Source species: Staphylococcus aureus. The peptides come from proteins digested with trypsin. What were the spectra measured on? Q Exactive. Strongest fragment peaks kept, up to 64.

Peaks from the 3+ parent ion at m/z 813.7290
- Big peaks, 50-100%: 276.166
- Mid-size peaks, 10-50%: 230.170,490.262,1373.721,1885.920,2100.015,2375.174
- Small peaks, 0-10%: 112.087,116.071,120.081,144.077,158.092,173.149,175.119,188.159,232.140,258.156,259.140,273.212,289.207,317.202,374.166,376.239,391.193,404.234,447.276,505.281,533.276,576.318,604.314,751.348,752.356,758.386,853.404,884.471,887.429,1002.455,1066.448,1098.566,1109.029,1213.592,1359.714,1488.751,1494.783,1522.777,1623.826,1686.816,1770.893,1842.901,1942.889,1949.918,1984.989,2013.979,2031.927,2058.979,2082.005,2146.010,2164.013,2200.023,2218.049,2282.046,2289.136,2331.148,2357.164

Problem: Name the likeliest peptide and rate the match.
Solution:
- [TMT6plex]-SSEAM[Oxidation]AEDK[TMT6plex]YTFDVDTR [confident, 99%]

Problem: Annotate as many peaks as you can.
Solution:
175.119,y1
276.166,y2
391.193,y3
490.262,y4
752.356,y6
853.404,y7
1373.721,y9
1488.751,y10
317.202,b1
404.234,b2
533.276,b3
604.314,b4
751.348,b5
1066.448,b8
1949.918,b13
2164.013,b15
158.092,y1-NH3
258.156,y2-H2O
259.140,y2-NH3
374.166,y3-NH3
1842.901,y14-CH4SO
2058.979,y16-CH4SO
758.386,b6-CH4SO
887.429,b7-CH4SO
1002.455,b8-CH4SO
1359.714,b9-CH4SO
1522.777,b10-CH4SO
1623.826,b11-CH4SO
1770.893,b12-CH4SO
1885.920,b13-CH4SO
1984.989,b14-CH4SO
2100.015,b15-CH4SO
2146.010,b15-H2O
289.207,a1
376.239,a2
505.281,a3
576.318,a4
112.087,imm R-NH3
120.081,imm F
230.170,tag ion

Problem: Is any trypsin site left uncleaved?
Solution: Number missed: 1, directly after K9.

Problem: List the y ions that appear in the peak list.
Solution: y1, y2, y3, y4, y6, y7, y9 and y10.

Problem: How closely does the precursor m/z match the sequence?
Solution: Using the theoretical m/z of 813.7298, one obtains an error of -1.0 ppm.